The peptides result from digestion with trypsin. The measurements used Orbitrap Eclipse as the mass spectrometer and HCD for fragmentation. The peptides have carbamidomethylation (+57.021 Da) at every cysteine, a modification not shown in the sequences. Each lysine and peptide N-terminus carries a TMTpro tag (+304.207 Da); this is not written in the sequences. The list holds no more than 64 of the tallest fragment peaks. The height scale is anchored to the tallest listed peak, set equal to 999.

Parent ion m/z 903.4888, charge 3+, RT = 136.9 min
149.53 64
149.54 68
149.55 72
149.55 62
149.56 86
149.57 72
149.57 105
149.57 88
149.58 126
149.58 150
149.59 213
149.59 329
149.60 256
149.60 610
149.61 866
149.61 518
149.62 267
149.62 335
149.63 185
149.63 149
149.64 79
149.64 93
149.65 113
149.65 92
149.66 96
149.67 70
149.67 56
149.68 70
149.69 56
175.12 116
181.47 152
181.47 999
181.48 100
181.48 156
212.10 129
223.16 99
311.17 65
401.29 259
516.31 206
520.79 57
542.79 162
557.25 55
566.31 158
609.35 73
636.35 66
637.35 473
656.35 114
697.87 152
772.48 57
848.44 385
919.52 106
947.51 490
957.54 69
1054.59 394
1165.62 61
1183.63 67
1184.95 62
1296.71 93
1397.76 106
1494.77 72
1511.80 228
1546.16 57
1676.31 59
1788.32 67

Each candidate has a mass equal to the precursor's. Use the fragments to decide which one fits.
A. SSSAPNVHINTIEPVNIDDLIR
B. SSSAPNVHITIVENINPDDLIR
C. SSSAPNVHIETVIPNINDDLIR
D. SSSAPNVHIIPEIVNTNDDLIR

Chosen: A (SSSAPNVHINTIEPVNIDDLIR). A count of matched b and y ions gives 15 for A, 9 for B, 9 for C and 9 for D.

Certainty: 0.99
Annotation:
* 175.12 = y1
* 401.29 = y3
* 516.31 = y4
* 957.54 = y8
* 1054.59 = y9
* 1183.63 = y10
* 1296.71 = y11
* 1397.76 = y12
* 1511.80 = y13
* 566.31 = b3
* 637.35 = b4
* 848.44 = b6
* 947.51 = b7
* 542.79 = b8 2+
* 656.35 = b10 2+
* 1165.62 = y10-H2O
* 1494.77 = y13-NH3
* 697.87 = b11-H2O 2+
* 609.35 = a4
* 919.52 = a7
* 311.17 = internal PNV